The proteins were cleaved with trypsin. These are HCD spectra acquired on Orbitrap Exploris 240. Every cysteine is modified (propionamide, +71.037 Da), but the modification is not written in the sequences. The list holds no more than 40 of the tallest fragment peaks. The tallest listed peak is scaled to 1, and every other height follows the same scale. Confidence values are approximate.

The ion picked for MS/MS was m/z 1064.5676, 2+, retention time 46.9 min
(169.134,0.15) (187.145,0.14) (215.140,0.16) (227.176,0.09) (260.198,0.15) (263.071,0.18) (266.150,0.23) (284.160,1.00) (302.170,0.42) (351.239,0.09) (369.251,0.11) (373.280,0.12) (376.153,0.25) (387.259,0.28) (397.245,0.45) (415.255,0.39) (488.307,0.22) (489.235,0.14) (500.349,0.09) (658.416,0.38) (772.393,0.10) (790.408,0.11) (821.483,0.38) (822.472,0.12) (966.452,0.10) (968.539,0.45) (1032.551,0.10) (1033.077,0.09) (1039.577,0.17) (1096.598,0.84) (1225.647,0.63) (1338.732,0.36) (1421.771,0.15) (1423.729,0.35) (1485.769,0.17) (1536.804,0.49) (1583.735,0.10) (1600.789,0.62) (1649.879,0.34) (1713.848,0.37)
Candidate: LSTIIDM[Oxidation]LEGAFYGLDLLK 0.99
Elemental formula: C98H158N20O30S; Share of listed intensity explained: 83%; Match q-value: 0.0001
Peak identities: 187.145 is internal-TI-CO | 215.140 is internal-TI | 227.176 is internal-II | 260.198 is y2+ | 263.071 is internal-DM[Oxidation] | 284.160 is b3-H2O+ | 302.170 is b3+ | 373.280 is y3+ | 376.153 is internal-IDM[Oxidation] | 387.259 is a4+ | 397.245 is b4-H2O+ | 415.255 is b4+ | 488.307 is y4+ | 489.235 is internal-IIDM[Oxidation] | 658.416 is y6+ | 772.393 is b7-H2O+ | 790.408 is b7+ | 821.483 is y7+ | 968.539 is y8+ | 1039.577 is y9+ | 1096.598 is y10+ | 1225.647 is y11+ | 1338.732 is y12+ | 1421.771 is y13-CH4SO+ | 1485.769 is y13+ | 1583.735 is y14-NH3+ | 1600.789 is y14+ | 1649.879 is y15-CH4SO+ | 1713.848 is y15+